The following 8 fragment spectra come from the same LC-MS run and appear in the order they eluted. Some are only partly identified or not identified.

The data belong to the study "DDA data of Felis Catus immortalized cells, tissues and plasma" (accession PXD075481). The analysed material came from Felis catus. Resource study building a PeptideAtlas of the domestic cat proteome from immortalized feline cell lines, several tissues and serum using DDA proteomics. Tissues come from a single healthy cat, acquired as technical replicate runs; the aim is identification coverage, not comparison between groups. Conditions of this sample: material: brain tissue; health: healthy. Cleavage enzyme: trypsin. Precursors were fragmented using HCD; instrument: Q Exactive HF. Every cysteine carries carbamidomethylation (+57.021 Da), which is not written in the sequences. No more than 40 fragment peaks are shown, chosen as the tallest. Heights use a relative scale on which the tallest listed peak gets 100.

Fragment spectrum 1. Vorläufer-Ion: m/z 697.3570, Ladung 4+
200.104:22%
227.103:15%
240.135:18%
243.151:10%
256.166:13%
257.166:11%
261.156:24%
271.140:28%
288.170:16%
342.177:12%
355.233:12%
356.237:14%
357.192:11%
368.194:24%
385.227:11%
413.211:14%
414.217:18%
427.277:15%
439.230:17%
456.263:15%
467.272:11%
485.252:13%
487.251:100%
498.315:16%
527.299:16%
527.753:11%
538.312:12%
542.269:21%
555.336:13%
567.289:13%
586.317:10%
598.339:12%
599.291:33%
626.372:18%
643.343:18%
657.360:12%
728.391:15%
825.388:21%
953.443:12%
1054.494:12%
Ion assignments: 200.104 int. AQ; 227.103 int. PE; 240.135 int. PAA; 261.156 y3; 271.140 int. AAQ; 342.177 int. AAQA; 357.192 b3; 368.194 int. PAAQ; 414.217 b4; 439.230 int. PAAQA; 487.251 y5; 527.753 b10(2+); 542.269 b5; 567.289 int. PAAQAQ; 586.317 y6; 599.291 b6; 657.360 y7; 728.391 y8; 825.388 b8; 953.443 b9; 1054.494 b10
Assignment: RAEGQGPEQTPLPAAQAQVQAAVPEGGK isolated at M+1 (prob. 0.40) or RAEGQGPEQTPLPAAQAQ(+0.98)VQAAVPEGGK (prob. 0.15) or RAEGQGPEQTPLPAAQ(+0.98)AQVQAAVPEGGK (prob. 0.15) or RAEGQGPEQTPLPAAQAQVQ(+0.98)AAVPEGGK (prob. 0.15)

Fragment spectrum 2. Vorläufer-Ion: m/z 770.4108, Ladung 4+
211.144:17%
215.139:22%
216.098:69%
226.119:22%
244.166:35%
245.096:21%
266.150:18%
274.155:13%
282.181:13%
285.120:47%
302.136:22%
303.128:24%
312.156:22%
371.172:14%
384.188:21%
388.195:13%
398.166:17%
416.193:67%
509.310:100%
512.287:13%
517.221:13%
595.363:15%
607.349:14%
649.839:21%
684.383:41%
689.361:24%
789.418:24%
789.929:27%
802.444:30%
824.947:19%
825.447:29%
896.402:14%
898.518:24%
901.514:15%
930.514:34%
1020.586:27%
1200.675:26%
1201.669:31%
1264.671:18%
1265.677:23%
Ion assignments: 216.098 b2; 226.119 int. APG; 244.166 y2; 266.150 int. PPA; 282.181 int. PLA; 285.120 b3-H2O; 302.136 int. SVD; 303.128 b3; 384.188 b4-H2O; 416.193 int. PGFN; 509.310 y5; 512.287 int. PQASK; 517.221 b5; 824.947 y17(2+); 825.447 y17(2+) M+1; 1020.586 y10; 1200.675 y12-CH4SO; 1201.669 y12-CH4SO M+1; 1264.671 y12; 1265.677 y12 M+1
Assignment: SQSVDITAPGFNPLAGAGKPM(+15.99)PQASKPPAPK isolated at M+3 (prob. 0.65) or SQSVDITAPGFNPLAGAGKP(+15.99)MPQASKPPAPK isolated at M+3 (prob. 0.15) or SQSVDITAPGFN(+0.98)PLAGAGKPM(+15.99)PQASKPPAPK isolated at M+2 (prob. 0.10)

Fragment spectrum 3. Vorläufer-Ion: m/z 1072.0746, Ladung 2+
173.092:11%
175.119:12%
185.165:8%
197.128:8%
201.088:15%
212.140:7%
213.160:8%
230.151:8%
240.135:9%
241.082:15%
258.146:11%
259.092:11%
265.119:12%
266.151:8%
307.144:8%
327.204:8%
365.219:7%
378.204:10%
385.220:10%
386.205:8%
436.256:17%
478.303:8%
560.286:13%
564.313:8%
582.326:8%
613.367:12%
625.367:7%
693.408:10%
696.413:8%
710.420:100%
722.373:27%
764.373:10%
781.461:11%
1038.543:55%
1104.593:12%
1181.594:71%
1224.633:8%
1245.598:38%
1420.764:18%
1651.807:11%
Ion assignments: 197.128 int. PV; 212.140 b2-H2O; 230.151 b2; 258.146 y2-NH3; 265.119 int. TY; 266.151 int. APP; 365.219 a3; 378.204 int. TYI; 385.220 y3-H2O; 386.205 y3-NH3; 436.256 int. PPLQ; 564.313 int. PPLQQ; 613.367 y5; 710.420 y6; 722.373 b6; 781.461 y7; 1038.543 y9; 1104.593 b10; 1224.633 y11; 1420.764 y13
Assignment: KTYITDPVSVPCAPPLQQK isolated at M+1 (prob. 0.90)

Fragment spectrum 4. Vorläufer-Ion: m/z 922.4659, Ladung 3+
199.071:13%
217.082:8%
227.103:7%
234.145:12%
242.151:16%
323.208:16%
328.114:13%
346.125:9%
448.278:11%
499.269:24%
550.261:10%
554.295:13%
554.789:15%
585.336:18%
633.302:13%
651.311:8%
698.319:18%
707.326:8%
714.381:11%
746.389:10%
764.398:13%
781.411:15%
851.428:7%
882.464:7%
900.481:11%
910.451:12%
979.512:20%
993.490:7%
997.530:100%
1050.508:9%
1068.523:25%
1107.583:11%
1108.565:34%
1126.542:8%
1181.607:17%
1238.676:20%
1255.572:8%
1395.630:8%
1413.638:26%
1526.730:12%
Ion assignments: 199.071 b2-H2O; 217.082 b2; 227.103 int. EP; 234.145 y2; 242.151 int. IQ; 323.208 int. PPK; 328.114 b3-H2O; 346.125 b3; 448.278 y4; 499.269 y9(2+); 550.261 int. PSVEH; 554.295 y10-H2O(2+); 554.789 y10-NH3(2+); 585.336 y5; 651.311 int. PSVEHT; 698.319 b13-H2O(2+); 707.326 b13(2+); 714.381 y6; 781.411 b7; 882.464 b8; 900.481 y8; 979.512 y9-H2O; 997.530 y9; 1107.583 y10-H2O; 1108.565 y10-NH3; 1126.542 b10; 1238.676 y11; 1255.572 b11; 1395.630 b13-H2O; 1413.638 b13; 1526.730 b14
Assignment: ESEPPKLTDEETGIIQPSVEHTLSK isolated at M+1 (prob. 0.99)

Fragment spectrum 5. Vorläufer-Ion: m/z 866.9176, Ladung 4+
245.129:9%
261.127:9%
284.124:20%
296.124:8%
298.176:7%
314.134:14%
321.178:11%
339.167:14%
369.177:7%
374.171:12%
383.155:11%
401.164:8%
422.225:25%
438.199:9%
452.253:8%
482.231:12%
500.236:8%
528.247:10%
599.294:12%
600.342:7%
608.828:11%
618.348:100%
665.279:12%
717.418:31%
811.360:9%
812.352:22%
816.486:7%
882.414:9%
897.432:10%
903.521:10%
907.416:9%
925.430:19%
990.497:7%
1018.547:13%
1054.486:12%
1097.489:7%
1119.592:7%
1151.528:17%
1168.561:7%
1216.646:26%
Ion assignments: 245.129 b2; 284.124 int. PEG; 296.124 int. PTD-H2O; 298.176 int. PVT; 314.134 int. PTD; 321.178 y3; 374.171 int. PFE; 422.225 y4; 438.199 int. PEGPG; 500.236 int. PTDSV; 528.247 int. PGPFE; 600.342 y6-H2O; 608.828 y12(2+); 618.348 y6; 665.279 int. PTSTYD; 717.418 y7; 812.352 b7; 816.486 y8; 897.432 a8; 903.521 y9; 907.416 b8-H2O; 925.430 b8; 1018.547 y10; 1119.592 y11; 1151.528 b10; 1216.646 y12
Assignment: FPTSTYDLPEPEGPGPFEASQPTDSVVPVTSSK isolated at M+1 (prob. 0.85) or FPTSTYDLPEPEGPGPFEASQ(+0.98)PTDSVVPVTSSK (prob. 0.05)

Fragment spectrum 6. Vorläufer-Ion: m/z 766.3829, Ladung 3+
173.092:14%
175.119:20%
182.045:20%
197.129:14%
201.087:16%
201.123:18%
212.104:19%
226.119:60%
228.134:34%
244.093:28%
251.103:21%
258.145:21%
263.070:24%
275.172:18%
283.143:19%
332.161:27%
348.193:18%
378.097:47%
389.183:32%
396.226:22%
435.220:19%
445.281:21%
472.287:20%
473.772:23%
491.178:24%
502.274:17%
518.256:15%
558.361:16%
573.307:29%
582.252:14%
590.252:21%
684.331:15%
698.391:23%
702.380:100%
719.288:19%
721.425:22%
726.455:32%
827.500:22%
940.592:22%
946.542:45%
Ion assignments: 258.145 y2-NH3; 263.070 b2; 275.172 y2; 348.193 int. YLA; 378.097 b3; 389.183 int. PQY; 445.281 y4; 473.772 y8(2+); 491.178 b4; 558.361 y5; 573.307 int. PQYLA; 590.252 b5; 719.288 b6; 721.425 y6; 946.542 y8
Assignment: DM(+15.99)DLVEVNEAFAPQYLAVQK isolated at M+1 (prob. 0.90) or DM(+15.99)DLVEVN(+0.98)EAFAPQYLAVQK (prob. 0.05)

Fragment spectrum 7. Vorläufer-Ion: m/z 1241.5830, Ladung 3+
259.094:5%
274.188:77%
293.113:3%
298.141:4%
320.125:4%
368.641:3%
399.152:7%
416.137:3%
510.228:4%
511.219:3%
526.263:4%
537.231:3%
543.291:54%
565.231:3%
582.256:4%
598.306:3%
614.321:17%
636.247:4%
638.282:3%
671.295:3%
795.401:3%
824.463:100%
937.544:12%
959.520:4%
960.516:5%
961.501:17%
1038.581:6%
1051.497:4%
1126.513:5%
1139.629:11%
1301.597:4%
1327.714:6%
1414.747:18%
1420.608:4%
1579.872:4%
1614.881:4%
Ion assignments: 274.188 y2; 399.152 int. DPEG; 416.137 b4; 511.219 b5-H2O; 526.263 y5-NH3; 543.291 y5; 582.256 b6-H2O; 614.321 y6; 671.295 b7; 824.463 y8; 937.544 y9; 1038.581 y10; 1139.629 y11; 1327.714 y13; 1414.747 y14; 1614.881 y16
Assignment: N(+0.98)GNELAASQTTVDPEGDSASYSISSTTTLPLAPGDVR (prob. 0.70) or NGN(+0.98)ELAASQTTVDPEGDSASYSISSTTTLPLAPGDVR (prob. 0.10) or NGNELAASQTTVDPEGDSASYSISSTTTLPLAPGDVR isolated at M+1 (prob. 0.05)

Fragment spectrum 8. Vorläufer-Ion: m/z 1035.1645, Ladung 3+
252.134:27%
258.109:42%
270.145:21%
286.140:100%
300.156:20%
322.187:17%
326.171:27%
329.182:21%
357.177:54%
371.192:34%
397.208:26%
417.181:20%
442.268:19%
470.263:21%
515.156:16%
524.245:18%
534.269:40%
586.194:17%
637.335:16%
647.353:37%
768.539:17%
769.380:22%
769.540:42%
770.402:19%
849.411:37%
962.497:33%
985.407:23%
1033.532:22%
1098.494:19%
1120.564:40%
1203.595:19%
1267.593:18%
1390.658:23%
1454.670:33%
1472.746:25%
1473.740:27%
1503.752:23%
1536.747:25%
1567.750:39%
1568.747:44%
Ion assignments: 252.134 int. PTA-H2O; 258.109 int. ADA; 270.145 int. PTA; 286.140 b3; 300.156 int. DAL; 326.171 int. DLP; 329.182 a4; 357.177 b4; 371.192 int. ADAL; 442.268 a5; 470.263 b5; 534.269 y4; 647.353 y5; 770.402 b8; 849.411 y7; 962.497 y8; 1033.532 y9; 1120.564 y10
Assignment: VADALTQAVAHMDDLPTAM(+31.99)SALSDLH(+15.99)AYK (prob. 0.40)